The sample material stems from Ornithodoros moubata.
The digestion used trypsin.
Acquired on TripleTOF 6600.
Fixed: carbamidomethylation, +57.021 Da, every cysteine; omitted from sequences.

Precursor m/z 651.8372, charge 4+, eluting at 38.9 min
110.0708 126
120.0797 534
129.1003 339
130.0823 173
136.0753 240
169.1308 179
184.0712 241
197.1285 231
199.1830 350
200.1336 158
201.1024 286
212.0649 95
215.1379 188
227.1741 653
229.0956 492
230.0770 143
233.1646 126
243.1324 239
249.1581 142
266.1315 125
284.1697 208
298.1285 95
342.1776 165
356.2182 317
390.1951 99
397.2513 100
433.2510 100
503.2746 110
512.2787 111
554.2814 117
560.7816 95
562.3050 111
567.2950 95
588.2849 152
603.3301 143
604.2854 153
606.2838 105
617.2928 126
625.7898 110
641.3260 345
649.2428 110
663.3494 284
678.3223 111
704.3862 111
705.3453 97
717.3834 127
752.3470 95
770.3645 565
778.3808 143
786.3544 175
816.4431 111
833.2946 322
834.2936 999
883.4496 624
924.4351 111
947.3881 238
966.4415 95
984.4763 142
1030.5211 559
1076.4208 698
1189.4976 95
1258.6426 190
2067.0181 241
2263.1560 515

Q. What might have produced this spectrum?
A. NNLPVVHEDTKVDLFLEEDLHK
ID confidence: 0.99
Competing matches: none

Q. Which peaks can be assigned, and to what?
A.
y7: 883.4496
y6: 770.3645
y8: 1030.5211
imm F: 120.0797
y19: 2263.1560
b2: 229.0956
y5: 641.3260
y1-H2O: 129.1003
y17: 2067.0181
y2: 284.1697
y10: 1258.6426
b3: 342.1776
y16++: 984.4763
imm H: 110.0708
y4: 512.2787
y3: 397.2513
b2-NH3: 212.0649
y6-H2O: 752.3470

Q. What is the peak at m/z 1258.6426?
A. The identity of the m/z 1258.6426 peak is y10: the last 10 residues (DLFLEEDLHK), charge 1+.

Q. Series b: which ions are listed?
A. b2 and b3.

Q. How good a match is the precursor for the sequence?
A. The calculated m/z comes out at 651.8381, for an error of -1.3 ppm.